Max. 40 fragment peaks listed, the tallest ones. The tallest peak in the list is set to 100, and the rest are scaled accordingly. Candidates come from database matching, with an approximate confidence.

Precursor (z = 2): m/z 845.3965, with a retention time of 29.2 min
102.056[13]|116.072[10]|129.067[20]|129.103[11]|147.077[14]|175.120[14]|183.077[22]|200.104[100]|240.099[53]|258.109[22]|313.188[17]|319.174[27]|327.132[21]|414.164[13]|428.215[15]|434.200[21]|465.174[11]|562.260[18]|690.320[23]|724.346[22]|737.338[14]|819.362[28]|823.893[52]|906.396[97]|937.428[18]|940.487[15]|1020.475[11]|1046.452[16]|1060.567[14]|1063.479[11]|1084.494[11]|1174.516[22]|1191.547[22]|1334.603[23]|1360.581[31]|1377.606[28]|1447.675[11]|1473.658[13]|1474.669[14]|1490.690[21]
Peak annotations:
ion	m/z
immonium E	102.056
y_1	175.120
b_2-NH3	183.077
b_2	200.104
internal-EQ-H2O	240.099
internal-EQ	258.109
b_3	313.188
y_3	319.174
internal-QLGE	428.215
y_4	434.200
y_5	562.260
y_6	690.320
y_13-NH3^2	737.338
y_7	819.362
y_8	906.396
y_9-NH3	1046.452
y_9	1063.479
y_10-NH3	1174.516
y_10	1191.547
y_12-NH3	1360.581
y_12	1377.606
y_13-NH3	1473.658
y_13-NH3 13C	1474.669
y_13	1490.690
Rank 1: AQLGEQR(cit)SEQQDSGR (prob. 99%)
Modified residues: citrullination on R7
Elemental formula: C65H108N24O29
Calculated mass: 1688.7714 Da
Mass error: +4.2 ppm
Bonds covered: 11 of 14

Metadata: Sample source (organism): Homo sapiens. Experimental condition: material: saliva; clinical group: healthy; fraction: 5. Digestion enzyme: trypsin. Fragmentation mode: HCD.